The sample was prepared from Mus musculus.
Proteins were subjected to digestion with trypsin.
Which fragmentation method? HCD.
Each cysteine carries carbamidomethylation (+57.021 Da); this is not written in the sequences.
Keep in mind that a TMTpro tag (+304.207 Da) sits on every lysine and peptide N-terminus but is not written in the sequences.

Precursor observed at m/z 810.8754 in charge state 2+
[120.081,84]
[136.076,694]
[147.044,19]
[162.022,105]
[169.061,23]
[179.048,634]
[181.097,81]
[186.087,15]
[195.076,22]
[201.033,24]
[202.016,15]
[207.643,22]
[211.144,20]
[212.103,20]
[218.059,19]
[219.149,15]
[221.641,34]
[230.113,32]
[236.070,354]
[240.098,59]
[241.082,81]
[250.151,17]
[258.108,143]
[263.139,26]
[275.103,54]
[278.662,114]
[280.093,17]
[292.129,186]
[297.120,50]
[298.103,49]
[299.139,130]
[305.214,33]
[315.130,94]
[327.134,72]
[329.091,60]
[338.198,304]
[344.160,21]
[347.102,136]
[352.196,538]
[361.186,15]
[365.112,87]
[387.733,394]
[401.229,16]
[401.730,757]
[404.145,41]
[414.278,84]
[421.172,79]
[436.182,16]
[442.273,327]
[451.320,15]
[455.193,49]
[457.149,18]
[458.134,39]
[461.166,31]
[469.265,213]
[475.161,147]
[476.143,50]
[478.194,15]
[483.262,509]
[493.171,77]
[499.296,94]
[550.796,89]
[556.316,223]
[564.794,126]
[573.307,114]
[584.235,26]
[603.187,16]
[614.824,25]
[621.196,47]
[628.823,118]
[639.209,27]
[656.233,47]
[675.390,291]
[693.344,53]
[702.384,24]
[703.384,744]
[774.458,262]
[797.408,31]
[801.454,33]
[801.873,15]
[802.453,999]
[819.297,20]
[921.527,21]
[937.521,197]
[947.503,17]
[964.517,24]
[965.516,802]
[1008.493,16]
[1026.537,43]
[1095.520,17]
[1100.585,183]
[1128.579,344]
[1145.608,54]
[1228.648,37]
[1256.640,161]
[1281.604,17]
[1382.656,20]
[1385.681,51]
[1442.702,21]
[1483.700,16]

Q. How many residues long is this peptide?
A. The peptide is 11 residues long.

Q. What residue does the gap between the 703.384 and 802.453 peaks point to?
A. The residue mass of valine (V) is 99.068, which matches the gap of 99.069.

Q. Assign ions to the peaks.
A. 802.453 is b5, 965.516 is b6, 401.730 is b5++, 703.384 is b4, 136.076 is imm(Y), 179.048 is y1, 483.262 is b6++, 236.070 is y2, 1128.579 is b7, 442.273 is b1, 675.390 is a4, 774.458 is a5, 556.316 is b3, 937.521 is a6, 292.129 is internal YQ, 1100.585 is a7, 1256.640 is b8, 475.161 is y4-H2O, 258.108 is internal QE, 347.102 is y3-H2O, 299.139 is internal YY-CO, 564.794 is b7++, 628.823 is b8++, 315.130 is internal QEG, 499.296 is b2, 365.112 is y3, 120.081 is imm(F), 414.278 is a1, 421.172 is internal YQE, 493.171 is y4, 327.134 is internal YY, 240.098 is internal QE-H2O, 693.344 is b9++, 1385.681 is b9, 476.143 is y4-NH3, 297.120 is internal QEG-H2O, 455.193 is internal YYQ, 656.233 is y5, 1228.648 is a8, 305.214 is intact tag, 230.113 is internal QE-CO, 639.209 is y5-NH3, 584.235 is internal YYQE, 263.139 is internal VY, 1442.702 is b10, 819.297 is y6, 218.059 is y2-H2O, 947.503 is b6-H2O, 801.873 is parent-H2O++, 478.194 is internal YQEG, 361.186 is internal GGFV

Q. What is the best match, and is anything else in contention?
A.
- HGGFVYYQEGC | 0.99

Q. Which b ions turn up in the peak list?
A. b1, b2, b3, b4, b5, b6, b7, b8, b9 and b10.

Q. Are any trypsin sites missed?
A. No, none.